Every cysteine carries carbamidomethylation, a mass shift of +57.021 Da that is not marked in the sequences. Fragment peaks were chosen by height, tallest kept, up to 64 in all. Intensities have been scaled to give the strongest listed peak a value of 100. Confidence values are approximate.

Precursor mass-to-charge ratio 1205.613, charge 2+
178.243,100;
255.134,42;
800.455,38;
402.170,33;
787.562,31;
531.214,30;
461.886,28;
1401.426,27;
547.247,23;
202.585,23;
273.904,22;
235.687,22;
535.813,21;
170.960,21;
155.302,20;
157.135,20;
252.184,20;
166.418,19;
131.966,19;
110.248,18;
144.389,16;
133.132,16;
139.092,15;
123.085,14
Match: [Delta:H(2)C(2)]-DLM[Oxidation]EIFSDFTGLKAPDASGLLK - very weak
Measured neutral mass: 2409.211 Da
Fragment assignments:
mz,ion
800.455,y8+
255.134,b2+
402.170,b3+
531.214,b4+

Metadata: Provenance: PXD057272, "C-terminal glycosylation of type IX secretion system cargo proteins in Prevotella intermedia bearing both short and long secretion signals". Sample from Prevotella intermedia ATCC 25611 = DSM 20706. Digestion: trypsin. Source instrument: Orbitrap Fusion Lumos.